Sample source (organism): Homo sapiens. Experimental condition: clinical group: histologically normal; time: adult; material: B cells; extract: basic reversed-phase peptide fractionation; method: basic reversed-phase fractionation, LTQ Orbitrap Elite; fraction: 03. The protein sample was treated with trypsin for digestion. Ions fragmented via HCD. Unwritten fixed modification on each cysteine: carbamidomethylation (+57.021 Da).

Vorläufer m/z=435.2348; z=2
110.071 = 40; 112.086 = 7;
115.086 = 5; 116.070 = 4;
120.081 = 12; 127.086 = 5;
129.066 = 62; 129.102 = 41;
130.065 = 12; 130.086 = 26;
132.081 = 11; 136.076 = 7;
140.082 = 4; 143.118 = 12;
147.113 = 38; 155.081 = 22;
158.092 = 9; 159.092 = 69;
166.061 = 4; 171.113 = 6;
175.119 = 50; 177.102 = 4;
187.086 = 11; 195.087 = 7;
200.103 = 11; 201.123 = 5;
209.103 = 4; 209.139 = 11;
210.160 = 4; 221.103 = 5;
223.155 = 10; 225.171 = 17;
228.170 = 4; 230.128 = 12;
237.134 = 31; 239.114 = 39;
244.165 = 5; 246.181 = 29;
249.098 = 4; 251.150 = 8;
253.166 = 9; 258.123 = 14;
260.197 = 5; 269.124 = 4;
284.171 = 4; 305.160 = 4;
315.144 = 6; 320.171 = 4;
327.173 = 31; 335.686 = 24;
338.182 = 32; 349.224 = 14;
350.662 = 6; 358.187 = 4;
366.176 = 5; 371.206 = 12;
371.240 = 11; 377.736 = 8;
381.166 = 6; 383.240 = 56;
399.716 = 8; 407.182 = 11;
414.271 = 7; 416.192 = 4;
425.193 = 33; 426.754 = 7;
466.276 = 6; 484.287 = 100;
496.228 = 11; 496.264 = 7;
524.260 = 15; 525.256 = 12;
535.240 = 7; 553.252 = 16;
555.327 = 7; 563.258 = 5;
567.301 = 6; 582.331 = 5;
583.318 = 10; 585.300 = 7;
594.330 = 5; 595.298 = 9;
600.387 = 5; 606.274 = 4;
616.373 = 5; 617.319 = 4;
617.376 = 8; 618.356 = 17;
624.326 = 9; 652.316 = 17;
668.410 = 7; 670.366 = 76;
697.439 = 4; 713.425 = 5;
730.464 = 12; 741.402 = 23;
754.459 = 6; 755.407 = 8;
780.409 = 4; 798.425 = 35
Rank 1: AGAWTHVK - 0.99
Mods: none | Formula: C40H60N12O10 | Error: -0.6 ppm | Source protein: Nuclear protein MDM1 (MDM1, Q8TC05) | Measured neutral mass: 868.455 Da | Residues the ladder does not order: none
Peak labels: y(1) at 147.11, y(2) at 246.18, y(3) at 383.24, y(4) at 484.29, y(5) at 670.37, y(5)^2 at 335.69, y(6) at 741.40, y(6)^2 at 371.21, y(7) at 798.43, y(7)^2 at 399.72, b(2) at 129.07, b(3) at 200.10, y(1)-18 at 129.10, y(1)-17 at 130.09, y(2)-18 at 228.17, y(4)-18 at 466.28, y(5)-17^2 at 327.17, y(7)-18 at 780.41, b(6)-18 at 606.27, int(HV-28) at 209.14, int(TH-18) at 221.10, int(AW-28) at 230.13, int(HV) at 237.13, int(TH) at 239.11, int(AW) at 258.12, int(GAW) at 315.14, int(THV-18) at 320.17, int(THV) at 338.18, int(WTH-18) at 407.18, int(GAWT) at 416.19, int(WTH) at 425.19, int(AWTH) at 496.23, int(WTHV) at 524.26, immonium H at 110.07, immonium W at 159.09